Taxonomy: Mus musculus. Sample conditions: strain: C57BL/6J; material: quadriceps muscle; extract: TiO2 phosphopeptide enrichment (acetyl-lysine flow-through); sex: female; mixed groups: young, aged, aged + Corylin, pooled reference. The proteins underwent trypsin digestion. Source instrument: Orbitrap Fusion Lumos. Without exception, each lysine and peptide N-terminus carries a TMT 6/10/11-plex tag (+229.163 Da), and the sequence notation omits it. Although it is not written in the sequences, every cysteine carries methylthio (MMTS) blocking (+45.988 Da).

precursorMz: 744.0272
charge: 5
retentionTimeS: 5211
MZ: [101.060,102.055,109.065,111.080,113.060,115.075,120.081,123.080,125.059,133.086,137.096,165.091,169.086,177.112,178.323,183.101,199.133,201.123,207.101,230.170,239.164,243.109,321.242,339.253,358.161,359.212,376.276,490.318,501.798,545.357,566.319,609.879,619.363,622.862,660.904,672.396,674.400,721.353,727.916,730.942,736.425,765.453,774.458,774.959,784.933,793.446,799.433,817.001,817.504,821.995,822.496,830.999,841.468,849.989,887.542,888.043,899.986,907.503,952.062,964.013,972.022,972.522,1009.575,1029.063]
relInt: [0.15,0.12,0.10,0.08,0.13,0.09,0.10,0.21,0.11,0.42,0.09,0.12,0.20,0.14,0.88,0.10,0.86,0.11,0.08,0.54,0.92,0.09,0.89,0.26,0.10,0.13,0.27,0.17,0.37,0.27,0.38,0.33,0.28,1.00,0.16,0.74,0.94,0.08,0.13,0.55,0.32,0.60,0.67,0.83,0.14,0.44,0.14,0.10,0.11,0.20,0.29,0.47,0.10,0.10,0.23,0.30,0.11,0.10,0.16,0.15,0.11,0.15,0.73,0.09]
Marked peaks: 376.276 [y1], 490.318 [y2], 501.798 [y6^2+], 566.319 [y7^2+], 622.862 [y8^2+], 672.396 [y9^2+], 736.425 [y10^2+], 793.446 [y11^2+], 849.989 [y12^2+], 907.503 [y13^2+], 972.022 [y14^2+], 359.212 [b1], 619.363 [b3], 545.357 [b5^2+], 609.879 [b6^2+], 674.400 [b7^2+], 730.942 [b8^2+], 774.458 [b9^2+], 830.999 [b10^2+], 887.542 [b11^2+], 952.062 [b12^2+], 1009.575 [b13^2+], 727.916 [y10-NH3^2+], 784.933 [y11-NH3^2+], 841.468 [y12-NH3^2+], 765.453 [b9-H2O^2+], 821.995 [b10-H2O^2+], 201.123 [int IS], 243.109 [int NQ], 358.161 [int LED], 102.055 [imm. E], 120.081 [imm. F], 230.170 [cleaved tag], 774.959 [b9^2+ M+1], 822.496 [b10-H2O^2+ M+1], 888.043 [b11^2+ M+1], 972.522 [y14^2+ M+1]
Candidate: ELFLKEEISLLEDLNQVIENRLENK (prob. 99%)
Molecular formula: C158[13C]12H282N37[15N]3O51; Mass error: -0.5 ppm; Explained intensity: 65%; Protein's organism: Mus musculus; Order not fixed by the main ion series: L2-F3, L4-K5, N20-E23